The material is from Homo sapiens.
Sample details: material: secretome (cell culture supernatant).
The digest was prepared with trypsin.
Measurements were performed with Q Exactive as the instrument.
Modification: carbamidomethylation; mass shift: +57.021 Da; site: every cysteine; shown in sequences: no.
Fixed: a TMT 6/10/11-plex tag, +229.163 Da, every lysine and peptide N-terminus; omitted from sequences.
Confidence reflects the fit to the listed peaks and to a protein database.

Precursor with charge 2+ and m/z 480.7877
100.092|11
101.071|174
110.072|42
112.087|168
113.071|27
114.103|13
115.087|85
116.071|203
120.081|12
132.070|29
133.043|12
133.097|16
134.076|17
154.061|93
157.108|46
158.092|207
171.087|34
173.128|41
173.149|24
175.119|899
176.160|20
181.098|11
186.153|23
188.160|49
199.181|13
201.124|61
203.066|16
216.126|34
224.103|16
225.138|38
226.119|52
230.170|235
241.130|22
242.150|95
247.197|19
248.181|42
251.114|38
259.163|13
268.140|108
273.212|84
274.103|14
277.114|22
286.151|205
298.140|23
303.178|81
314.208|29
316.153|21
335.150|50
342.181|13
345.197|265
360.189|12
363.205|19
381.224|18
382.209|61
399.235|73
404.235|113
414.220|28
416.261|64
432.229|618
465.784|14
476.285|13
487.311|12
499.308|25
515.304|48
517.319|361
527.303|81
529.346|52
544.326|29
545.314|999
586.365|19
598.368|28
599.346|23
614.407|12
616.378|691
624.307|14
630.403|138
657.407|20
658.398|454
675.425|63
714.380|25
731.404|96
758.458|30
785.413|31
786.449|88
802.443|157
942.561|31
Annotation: y1 = 175.119, y3 = 303.178, y4 = 416.261, y5 = 529.346, y6 = 616.378, b1 = 345.197, b2 = 432.229, b3 = 545.314, b4 = 658.398, b6 = 786.449, y1-H2O = 157.108, y1-NH3 = 158.092, y3-NH3 = 286.151, y4-NH3 = 399.235, y6-H2O = 598.368, y6-NH3 = 599.346, b2-H2O = 414.220, b3-H2O = 527.303, a2 = 404.235, a3 = 517.319, a4 = 630.403, a6 = 758.458, internal SL-CO = 173.128, internal SL = 201.124, internal LAG = 242.150, internal SLL = 314.208, R-NH3 immonium = 112.087, whole tag = 230.170
Assignment: DSLLAGR, probability 55%; DSLALGR, probability 5%